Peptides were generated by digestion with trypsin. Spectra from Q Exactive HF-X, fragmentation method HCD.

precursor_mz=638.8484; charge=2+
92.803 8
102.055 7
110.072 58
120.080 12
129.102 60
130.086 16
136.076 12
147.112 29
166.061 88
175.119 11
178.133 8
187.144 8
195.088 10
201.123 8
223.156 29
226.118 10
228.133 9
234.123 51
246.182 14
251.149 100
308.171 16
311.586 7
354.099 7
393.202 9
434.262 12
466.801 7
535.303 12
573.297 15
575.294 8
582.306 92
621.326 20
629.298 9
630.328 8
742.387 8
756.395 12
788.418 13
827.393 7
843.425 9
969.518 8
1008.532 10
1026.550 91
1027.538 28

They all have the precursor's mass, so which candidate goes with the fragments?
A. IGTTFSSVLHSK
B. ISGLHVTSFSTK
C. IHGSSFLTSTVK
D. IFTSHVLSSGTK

It's C: IHGSSFLTSTVK.

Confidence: confident
Fragment annotation: Imm-H = 110.072, Imm-F = 120.080, y1-H2O = 129.102, y1-NH3 = 130.086, y1 = 147.112, int(HG) = 195.088, int(TV) = 201.123, a2 = 223.156, y2 = 246.182, b2 = 251.149, b3 = 308.171, y4 = 434.262, y5 = 535.303, y11-H2O^2+ = 573.297, y11^2+ = 582.306, b6 = 629.298, precursor-NH3^2+ = 630.328, b7 = 742.387, b8 = 843.425, y9 = 969.518, y10-H2O = 1008.532, y10 = 1026.550